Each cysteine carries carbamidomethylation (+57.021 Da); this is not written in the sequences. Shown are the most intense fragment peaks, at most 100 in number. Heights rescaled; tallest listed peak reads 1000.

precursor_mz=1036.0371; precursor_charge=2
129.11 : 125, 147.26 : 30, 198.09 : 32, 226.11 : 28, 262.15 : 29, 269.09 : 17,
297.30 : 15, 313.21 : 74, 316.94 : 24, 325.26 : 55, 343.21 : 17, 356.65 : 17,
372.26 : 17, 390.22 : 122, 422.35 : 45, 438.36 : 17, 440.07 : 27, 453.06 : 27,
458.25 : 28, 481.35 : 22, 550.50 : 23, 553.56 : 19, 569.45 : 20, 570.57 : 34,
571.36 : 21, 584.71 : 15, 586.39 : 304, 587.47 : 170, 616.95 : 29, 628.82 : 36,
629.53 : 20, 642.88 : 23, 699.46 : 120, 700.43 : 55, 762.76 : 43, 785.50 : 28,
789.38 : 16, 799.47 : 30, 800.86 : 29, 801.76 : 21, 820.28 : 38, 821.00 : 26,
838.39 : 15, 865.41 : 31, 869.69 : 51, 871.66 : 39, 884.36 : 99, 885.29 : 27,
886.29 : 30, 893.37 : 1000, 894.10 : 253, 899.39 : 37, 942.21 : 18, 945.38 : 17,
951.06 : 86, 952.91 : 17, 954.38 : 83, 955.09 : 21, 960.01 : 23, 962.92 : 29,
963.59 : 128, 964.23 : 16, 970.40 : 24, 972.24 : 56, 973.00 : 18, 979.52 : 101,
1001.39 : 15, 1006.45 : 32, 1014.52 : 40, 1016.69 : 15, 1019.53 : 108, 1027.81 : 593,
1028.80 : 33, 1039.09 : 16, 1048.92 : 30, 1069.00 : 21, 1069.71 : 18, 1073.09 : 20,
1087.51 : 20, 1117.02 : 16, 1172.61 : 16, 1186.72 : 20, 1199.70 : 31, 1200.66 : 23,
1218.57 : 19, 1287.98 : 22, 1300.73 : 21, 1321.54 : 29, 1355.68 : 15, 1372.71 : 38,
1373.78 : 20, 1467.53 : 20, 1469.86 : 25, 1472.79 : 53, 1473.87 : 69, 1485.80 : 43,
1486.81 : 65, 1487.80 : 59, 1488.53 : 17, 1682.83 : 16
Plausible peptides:
#1 NGDPSKGETNTATVLPVKDK (prob. 0.99)
Modifications: none; Precursor error: +0.2 ppm; Share of listed intensity explained: 37%; Backbone bonds with an ion: 9 of 19; Order not shown by the fragments: N1-D3, P4-K6, G7-E8, N10-V14, P16-V17
Explained peaks:
129.11: y1-H2O
147.26: y1
262.15: y2
269.09: b3-H2O
390.22: y3
586.39: y5
699.46: y6
700.43: y6 M+1
785.50: b8
884.36: y17-H2O++ or y17-NH3++
886.29: b9
893.37: y17++
1372.71: b14
1373.78: b14 M+1
1472.79: y14
1485.80: b15

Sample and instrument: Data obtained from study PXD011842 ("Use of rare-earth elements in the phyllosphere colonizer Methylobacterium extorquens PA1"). In terms of species, the sample is from Methylorubrum extorquens PA1. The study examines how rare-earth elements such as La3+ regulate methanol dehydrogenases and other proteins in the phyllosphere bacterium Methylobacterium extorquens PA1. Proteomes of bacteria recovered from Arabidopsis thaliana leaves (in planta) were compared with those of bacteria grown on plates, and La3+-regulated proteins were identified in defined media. The sample: strain: PA1; material: bacterial cells; setting: in planta (Arabidopsis thaliana phyllosphere). Enzyme used for proteolysis: trypsin. Acquisition details: instrument Orbitrap Fusion, fragmentation HCD. The fragment scans are low resolution (about ±0.5 m/z).